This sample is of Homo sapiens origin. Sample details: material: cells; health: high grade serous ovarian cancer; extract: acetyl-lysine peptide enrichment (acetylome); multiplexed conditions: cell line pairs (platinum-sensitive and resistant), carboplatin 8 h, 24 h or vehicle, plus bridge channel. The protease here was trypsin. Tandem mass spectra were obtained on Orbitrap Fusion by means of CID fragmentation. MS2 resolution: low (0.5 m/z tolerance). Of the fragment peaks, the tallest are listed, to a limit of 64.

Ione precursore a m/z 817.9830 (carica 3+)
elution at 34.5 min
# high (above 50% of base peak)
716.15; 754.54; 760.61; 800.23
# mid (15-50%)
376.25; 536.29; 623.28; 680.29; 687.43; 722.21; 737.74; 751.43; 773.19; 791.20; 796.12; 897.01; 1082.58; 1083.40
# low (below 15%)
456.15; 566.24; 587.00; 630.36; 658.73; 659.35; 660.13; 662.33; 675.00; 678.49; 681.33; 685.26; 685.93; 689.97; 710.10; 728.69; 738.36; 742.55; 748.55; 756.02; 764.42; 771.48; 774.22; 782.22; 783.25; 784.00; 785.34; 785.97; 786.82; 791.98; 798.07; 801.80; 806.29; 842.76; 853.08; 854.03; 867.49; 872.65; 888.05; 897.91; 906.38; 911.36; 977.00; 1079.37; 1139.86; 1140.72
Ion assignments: 376.25 y1, 536.29 y2, 623.28 y3, 680.29 y4, 751.43 y5, 911.36 y6, 456.15 y6^2, 630.36 y9^2, 658.73 y10^2, 687.43 y11^2, 737.74 y12^2, 773.19 y13^2, 897.01 y15^2, 977.00 y16^2, 1082.58 y18^2, 1139.86 y19^2, 660.13 b5, 1079.37 b9, 771.48 b14^2, 662.33 y4-H2O, 764.42 y13-H2O^2, 906.38 b17-H2O^2, 681.33 y4 iso1
ID: (+42.01)-MDPNC(+57.02)SC(+57.02)ATGGSC(+57.02)TC(+57.02)AGSC(+57.02)K(+229.16) (prob. 0.99)
Monoisotopic mass: 2450.9254 Da
Explained intensity: 36%
Species: Homo sapiens
Observed mass: 2450.927 Da
Order not shown by the fragments: P3-N4, S6-C7, S12-T14